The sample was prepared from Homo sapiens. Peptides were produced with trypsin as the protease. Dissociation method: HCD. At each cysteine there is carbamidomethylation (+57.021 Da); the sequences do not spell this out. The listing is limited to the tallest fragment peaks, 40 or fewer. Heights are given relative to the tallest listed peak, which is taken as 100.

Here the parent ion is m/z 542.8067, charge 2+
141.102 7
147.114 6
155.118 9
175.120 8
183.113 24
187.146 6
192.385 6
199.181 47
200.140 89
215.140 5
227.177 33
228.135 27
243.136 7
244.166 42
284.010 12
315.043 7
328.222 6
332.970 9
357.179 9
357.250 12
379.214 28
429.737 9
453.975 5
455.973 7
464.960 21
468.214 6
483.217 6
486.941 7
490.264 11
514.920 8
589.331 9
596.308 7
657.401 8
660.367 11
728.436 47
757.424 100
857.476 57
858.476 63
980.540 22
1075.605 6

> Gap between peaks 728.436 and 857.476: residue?
Here the gap is 129.040, a match for glutamate (E) with its residue mass of 129.043.

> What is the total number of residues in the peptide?
Its length is 10 residues.

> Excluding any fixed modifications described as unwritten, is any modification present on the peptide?
No modifications to list.

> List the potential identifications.
  NLEANSVLPK (99%)

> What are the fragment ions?
147.11,y_1
200.14,a_2
228.14,b_2
244.17,y_2
357.18,b_3
357.25,y_3
657.40,y_6
728.44,y_7
857.48,y_8

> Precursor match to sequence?
The mass error is +5.9 ppm, as the calculated m/z is 542.8035.

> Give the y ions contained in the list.
y1, y2, y3, y6, y7 and y8.

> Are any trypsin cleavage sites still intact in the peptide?
Missed sites: 0.